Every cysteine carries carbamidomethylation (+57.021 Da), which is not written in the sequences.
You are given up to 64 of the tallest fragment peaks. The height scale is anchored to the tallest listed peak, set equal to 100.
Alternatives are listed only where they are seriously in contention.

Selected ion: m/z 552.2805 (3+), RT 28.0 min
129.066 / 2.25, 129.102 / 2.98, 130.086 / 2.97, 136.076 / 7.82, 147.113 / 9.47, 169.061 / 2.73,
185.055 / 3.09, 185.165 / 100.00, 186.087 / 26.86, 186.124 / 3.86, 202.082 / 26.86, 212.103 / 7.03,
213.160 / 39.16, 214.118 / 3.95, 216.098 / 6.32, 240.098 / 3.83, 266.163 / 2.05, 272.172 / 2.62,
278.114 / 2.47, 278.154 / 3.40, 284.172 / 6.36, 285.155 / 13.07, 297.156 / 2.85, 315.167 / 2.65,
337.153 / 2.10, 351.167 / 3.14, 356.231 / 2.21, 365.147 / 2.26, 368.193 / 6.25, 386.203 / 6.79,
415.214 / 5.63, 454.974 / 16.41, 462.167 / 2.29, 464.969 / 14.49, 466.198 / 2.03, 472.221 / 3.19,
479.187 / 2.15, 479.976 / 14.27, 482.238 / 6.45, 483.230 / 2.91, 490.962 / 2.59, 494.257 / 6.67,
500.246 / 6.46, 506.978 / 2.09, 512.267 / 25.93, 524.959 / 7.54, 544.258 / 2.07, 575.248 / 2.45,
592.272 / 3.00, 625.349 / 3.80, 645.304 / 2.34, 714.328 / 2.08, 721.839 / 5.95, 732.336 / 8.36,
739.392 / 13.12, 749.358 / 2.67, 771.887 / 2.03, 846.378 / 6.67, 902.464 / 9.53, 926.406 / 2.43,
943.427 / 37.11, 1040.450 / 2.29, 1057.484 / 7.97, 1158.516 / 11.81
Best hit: LVANVTNPNSTEHMK
Confidence in the match: confident
Runners-up: none
Calculated monoisotopic mass: 1653.8145 Da
Bond coverage: 11 of 14
Ion assignments:
129.066 / 2.25 ?, 129.102 / 2.98 y1-H2O, 130.086 / 2.97 y1-NH3, 136.076 / 7.82 ?, 147.113 / 9.47 y1, 169.061 / 2.73 ?,
185.055 / 3.09 ?, 185.165 / 100.00 a2, 186.087 / 26.86 internal AN, 186.124 / 3.86 internal NV-CO, 202.082 / 26.86 internal NS, 212.103 / 7.03 internal NP,
213.160 / 39.16 b2, 214.118 / 3.95 internal NV, 216.098 / 6.32 internal TN, 240.098 / 3.83 ?, 266.163 / 2.05 ?, 272.172 / 2.62 ?,
278.114 / 2.47 ?, 278.154 / 3.40 y2, 284.172 / 6.36 ?, 285.155 / 13.07 internal VAN, 297.156 / 2.85 internal NVT-H2O, 315.167 / 2.65 internal NVT,
337.153 / 2.10 ?, 351.167 / 3.14 ?, 356.231 / 2.21 ?, 365.147 / 2.26 ?, 368.193 / 6.25 ?, 386.203 / 6.79 internal ANVT,
415.214 / 5.63 y3, 454.974 / 16.41 ?, 462.167 / 2.29 ?, 464.969 / 14.49 ?, 466.198 / 2.03 ?, 472.221 / 3.19 y8²⁺,
479.187 / 2.15 ?, 479.976 / 14.27 ?, 482.238 / 6.45 ?, 483.230 / 2.91 ?, 490.962 / 2.59 ?, 494.257 / 6.67 ?,
500.246 / 6.46 ?, 506.978 / 2.09 ?, 512.267 / 25.93 ?, 524.959 / 7.54 ?, 544.258 / 2.07 y4, 575.248 / 2.45 ?,
592.272 / 3.00 ?, 625.349 / 3.80 ?, 645.304 / 2.34 y5, 714.328 / 2.08 y6-H2O, 721.839 / 5.95 y13²⁺, 732.336 / 8.36 y6,
739.392 / 13.12 ?, 749.358 / 2.67 ?, 771.887 / 2.03 ?, 846.378 / 6.67 y7, 902.464 / 9.53 ?, 926.406 / 2.43 y8-NH3,
943.427 / 37.11 y8, 1040.450 / 2.29 y9-NH3, 1057.484 / 7.97 y9, 1158.516 / 11.81 y10

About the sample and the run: Sample source (organism): Homo sapiens. The experiment used HCD for fragmentation.